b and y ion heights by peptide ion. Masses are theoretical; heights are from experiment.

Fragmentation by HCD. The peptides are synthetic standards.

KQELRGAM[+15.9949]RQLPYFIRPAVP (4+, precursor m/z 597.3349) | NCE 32
116.07	100 = y1
215.14	3 = y2
386.20	2 = b3
443.25	3 = b11^3
475.60	4 = b12^3
529.95	2 = b13^3
539.33	3 = y5
543.80	4 = b9^2
578.98	2 = b14^3
652.41	6 = y6
664.37	3 = b11^2
667.71	9 = y17^3
668.70	6 = b16^3
710.73	17 = y18^3
724.73	24 = b18^3
753.41	45 = y19^3
757.76	44 = b19^3
794.42	3 = b13^2
799.48	6 = y7
944.52	1 = y16^2
962.55	2 = y8
1059.60	2 = y9

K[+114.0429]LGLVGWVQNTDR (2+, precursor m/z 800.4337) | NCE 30
175.12	11 = y1
290.15	2 = y2
356.23	21 = b2
391.19	4 = y3
413.25	11 = b3
505.24	7 = y4
526.33	20 = b4
625.40	29 = b5
633.30	17 = y5
682.42	5 = b6
732.36	21 = y6
868.50	6 = b7
918.44	16 = y7
967.57	6 = b8
975.46	100 = y8
1074.53	58 = y9
1095.63	3 = b9
1187.62	14 = y10
1244.64	92 = y11
1357.72	12 = y12

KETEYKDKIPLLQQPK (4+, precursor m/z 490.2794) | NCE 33
147.11	18 = y1
244.17	70 = y2
258.14	10 = b2
307.19	7 = y5^2
359.19	3 = b3
372.22	19 = y3
379.20	2 = b9^3
411.56	20 = b10^3
412.26	52 = y7^2
447.71	5 = b7^2
449.25	7 = b11^3
468.80	2 = y8^2
486.94	2 = b12^3
488.24	18 = b4
500.28	49 = y4
511.76	21 = b8^2
529.63	2 = b13^3
567.66	2 = y14^3
568.30	26 = b9^2
590.36	2 = y10^2
610.67	1 = y15^3
613.37	100 = y5
616.83	10 = b10^2
651.30	7 = b5
654.41	3 = y11^2
673.37	11 = b11^2
726.45	25 = y6
729.91	3 = b12^2
779.39	3 = b6
823.50	35 = y7
894.42	5 = b7
936.59	1 = y8
1022.52	1 = b8
1135.60	2 = b9

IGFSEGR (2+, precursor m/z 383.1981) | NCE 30
171.11	16 = b2
175.12	12 = y1
232.14	11 = y2
298.15	2 = y5^2
361.18	5 = y3
448.22	27 = y4
595.28	31 = y5
652.30	100 = y6

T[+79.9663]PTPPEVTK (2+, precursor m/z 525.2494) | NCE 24
147.11	13 = y1
248.16	12 = y2
279.07	26 = b2
335.69	10 = y6^2
347.23	6 = y3
380.12	11 = b3
386.22	16 = y7^2
434.74	15 = y8^2
573.32	23 = y5
670.38	100 = y6
771.42	30 = y7
868.48	15 = y8

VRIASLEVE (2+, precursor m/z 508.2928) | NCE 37
148.06	40 = y1
247.13	17 = y2
256.18	3 = b2
440.30	3 = b4
527.33	12 = b5
640.41	24 = b6
769.46	100 = b7
868.53	5 = b8

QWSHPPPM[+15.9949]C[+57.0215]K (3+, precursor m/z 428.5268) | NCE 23
147.11	3 = y1
270.12	23 = b4^2
276.12	1 = y4^2
307.14	2 = y2
315.15	4 = b2
324.65	6 = y5^2
373.17	100 = y6^2
441.70	13 = y7^2
454.18	5 = y3
485.22	66 = y8^2
539.24	6 = b4
551.23	20 = y4
569.23	3 = b9^2
578.26	11 = y9^2
648.28	10 = y5
745.34	28 = y6

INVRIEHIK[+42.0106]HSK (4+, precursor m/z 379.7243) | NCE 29
147.11	17 = y1
228.13	3 = b2
234.14	21 = y2
327.70	10 = y5^2
371.20	14 = y3
396.23	7 = y6^2
397.23	2 = y9^3
428.25	1 = b10^3
430.25	16 = y10^3
431.75	4 = b7^2
468.27	100 = y11^3
483.30	3 = b4
517.29	9 = y8^2
541.31	25 = y4
595.34	6 = y9^2
644.88	5 = y10^2
654.39	17 = y5
725.43	2 = b6
791.45	1 = y6
862.49	10 = b7
1033.58	5 = y8

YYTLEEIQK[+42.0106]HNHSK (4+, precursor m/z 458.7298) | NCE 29
147.11	39 = y1
234.14	44 = y2
311.66	12 = y5^2
327.13	88 = b2
345.19	19 = y8^3
371.20	27 = y3
396.71	45 = y6^2
428.18	96 = b3
460.74	71 = y7^2
485.25	34 = y4
517.28	100 = y8^2
541.27	6 = b4
581.80	91 = y9^2
622.31	44 = y5
646.32	99 = y10^2
670.31	16 = b5
702.87	37 = y11^2
753.39	22 = y12^2
792.41	46 = y6
799.35	4 = b6
920.47	18 = y7